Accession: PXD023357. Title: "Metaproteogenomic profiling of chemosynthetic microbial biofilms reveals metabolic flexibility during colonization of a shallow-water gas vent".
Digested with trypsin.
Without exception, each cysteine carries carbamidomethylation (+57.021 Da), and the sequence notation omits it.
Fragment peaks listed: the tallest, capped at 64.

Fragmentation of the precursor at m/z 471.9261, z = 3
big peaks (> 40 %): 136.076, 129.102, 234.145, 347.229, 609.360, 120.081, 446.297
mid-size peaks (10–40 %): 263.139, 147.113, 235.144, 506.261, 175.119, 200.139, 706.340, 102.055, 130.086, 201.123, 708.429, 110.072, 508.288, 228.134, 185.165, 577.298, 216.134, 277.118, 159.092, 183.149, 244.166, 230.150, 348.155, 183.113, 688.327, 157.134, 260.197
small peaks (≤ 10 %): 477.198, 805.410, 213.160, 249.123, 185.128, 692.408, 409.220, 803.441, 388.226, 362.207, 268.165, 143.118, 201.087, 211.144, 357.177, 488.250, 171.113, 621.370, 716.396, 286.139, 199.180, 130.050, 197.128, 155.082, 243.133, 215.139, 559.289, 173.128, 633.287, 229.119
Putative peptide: TKFEAEVYVLSK
Chance of being right: 99%
PTMs: none | Molecular formula: C66H104N14O20 | Error: +0.9 ppm | Bonds covered: 9 of 11 | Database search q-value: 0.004 | Observed mass: 1412.756 Da | Cleavage: one end was not made by the enzyme | Residues whose order the peaks leave open: T1-K2, F3-E4
Labelled peaks:
- 102.055: Imm-E
- 120.081: Imm-F
- 129.102: y1-18
- 130.086: y1-17
- 136.076: Imm-Y
- 147.113: y1
- 173.128: int LS-28
- 183.113: int LS-18
- 185.165: int VL-28
- 201.087: int EA
- 201.123: int LS
- 213.160: int VL
- 215.139: y4-17^2+
- 216.134: y2-18
- 229.119: int EV
- 230.150: b2
- 234.145: y2
- 235.144: int VY-28
- 249.123: int FE-28
- 263.139: int VY
- 277.118: int FE
- 347.229: y3
- 348.155: int FEA
- 362.207: int VYV
- 446.297: y4
- 477.198: int FEAE
- 488.250: b4-18
- 506.261: b4
- 559.289: b5-18
- 577.298: b5
- 609.360: y5
- 688.327: b6-18
- 706.340: b6
- 708.429: y6
- 805.410: b7